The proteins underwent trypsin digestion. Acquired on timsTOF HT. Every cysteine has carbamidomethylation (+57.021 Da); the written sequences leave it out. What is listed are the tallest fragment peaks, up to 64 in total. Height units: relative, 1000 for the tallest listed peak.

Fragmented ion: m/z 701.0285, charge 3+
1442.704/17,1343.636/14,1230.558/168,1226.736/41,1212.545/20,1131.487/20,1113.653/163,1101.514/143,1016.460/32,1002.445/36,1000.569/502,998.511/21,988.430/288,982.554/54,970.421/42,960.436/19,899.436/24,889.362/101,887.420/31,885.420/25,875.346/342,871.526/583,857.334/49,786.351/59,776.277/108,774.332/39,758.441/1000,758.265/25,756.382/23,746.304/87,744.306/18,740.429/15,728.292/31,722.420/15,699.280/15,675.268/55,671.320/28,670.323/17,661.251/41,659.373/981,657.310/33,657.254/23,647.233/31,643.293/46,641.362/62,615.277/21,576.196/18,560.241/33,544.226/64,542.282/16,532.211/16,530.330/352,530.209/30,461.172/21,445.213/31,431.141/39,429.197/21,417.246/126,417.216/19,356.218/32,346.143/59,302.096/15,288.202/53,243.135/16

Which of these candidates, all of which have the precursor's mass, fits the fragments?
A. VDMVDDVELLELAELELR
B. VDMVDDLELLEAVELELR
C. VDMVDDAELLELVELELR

C, peptide VDMVDDAELLELVELELR.

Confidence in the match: 99%
Fragment annotation:
y6 758.44
y5 659.37
y7 871.53
y8 1000.57
y4 530.33
b8 875.35
b9 988.43
b11 1230.56
y9 1113.65
b10 1101.51
y3 417.25
b7 746.30
y5-H2O 641.36
b3 346.14
b6 675.27
y8-H2O 982.55
y2 288.20
b8-H2O 857.33
b9-H2O 970.42
y10 1226.74
DDAE internal 431.14
b5 560.24
ELL internal 356.22
b7-H2O 728.29
b4 445.21
b6-H2O 657.25
DAEL internal 429.20
DMVD internal 461.17
b11-H2O 1212.55
a4 417.22
a9 960.44
b13 1442.70
EL internal 243.14
y6-H2O 740.43
DDA internal 302.10
b12 1343.64